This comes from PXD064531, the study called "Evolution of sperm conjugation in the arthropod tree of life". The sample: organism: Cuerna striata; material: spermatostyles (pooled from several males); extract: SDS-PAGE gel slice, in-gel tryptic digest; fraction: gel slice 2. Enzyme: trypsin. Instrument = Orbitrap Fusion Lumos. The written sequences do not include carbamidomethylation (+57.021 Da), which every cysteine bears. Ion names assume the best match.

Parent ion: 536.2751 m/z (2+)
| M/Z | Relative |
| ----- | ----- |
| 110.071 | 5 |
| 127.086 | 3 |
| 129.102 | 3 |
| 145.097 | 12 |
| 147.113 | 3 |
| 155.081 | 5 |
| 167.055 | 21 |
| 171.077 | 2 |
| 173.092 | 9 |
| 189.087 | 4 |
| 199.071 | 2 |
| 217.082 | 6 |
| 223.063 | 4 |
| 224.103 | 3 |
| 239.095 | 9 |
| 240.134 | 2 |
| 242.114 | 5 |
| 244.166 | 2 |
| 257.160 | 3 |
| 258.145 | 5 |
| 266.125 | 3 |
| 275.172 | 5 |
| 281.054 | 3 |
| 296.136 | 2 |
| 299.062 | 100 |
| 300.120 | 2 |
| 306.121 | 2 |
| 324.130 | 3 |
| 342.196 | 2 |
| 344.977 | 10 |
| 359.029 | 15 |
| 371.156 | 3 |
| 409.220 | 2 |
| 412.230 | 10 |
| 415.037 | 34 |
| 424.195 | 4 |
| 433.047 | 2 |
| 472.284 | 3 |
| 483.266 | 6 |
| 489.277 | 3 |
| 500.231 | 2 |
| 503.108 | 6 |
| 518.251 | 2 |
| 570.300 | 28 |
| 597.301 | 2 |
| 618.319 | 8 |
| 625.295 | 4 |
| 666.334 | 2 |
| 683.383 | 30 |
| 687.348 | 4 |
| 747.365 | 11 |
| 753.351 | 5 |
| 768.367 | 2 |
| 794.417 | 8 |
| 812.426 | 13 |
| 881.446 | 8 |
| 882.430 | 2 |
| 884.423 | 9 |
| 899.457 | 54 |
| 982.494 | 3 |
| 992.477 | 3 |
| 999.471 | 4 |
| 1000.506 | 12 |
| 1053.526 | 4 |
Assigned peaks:
mz,ion
147.113,y1
275.172,y2
412.230,y3
483.266,y4
570.300,y5
683.383,y6
342.196,y6^2
812.426,y7
899.457,y8
1000.506,y9
173.092,b2
129.102,y1-H2O
257.160,y2-H2O
258.145,y2-NH3
794.417,y7-H2O
881.446,y8-H2O
882.430,y8-NH3
982.494,y9-H2O
155.081,b2-H2O
242.114,b3-H2O
371.156,b4-H2O
145.097,a2
171.077,internal TS-H2O
189.087,internal TS
199.071,internal SE-H2O
217.082,internal SE
266.125,internal HQ
296.136,internal SAH
409.220,internal LSAH
424.195,internal SAHQ
110.071,immonium H
Candidates:
* ATSELSAHQK, 99%
Molecular formula: C44H74N14O17
Theoretical neutral mass: 1070.5356 Da
Intensity explained: 47%
Cleavages seen: 9 of 9
Protein: Proteasome subunit alpha type (g.19049, A0A1B6EYY3)
Protein positions: 52-61
Measured neutral mass: 1070.536 Da
Stretches of unproven order: none
Likely interfering peptide: ADHEEGVTGR (2+, m/z 535.75): b3 324.130, y5 489.277, y6 618.319, y7 747.365, y8 884.423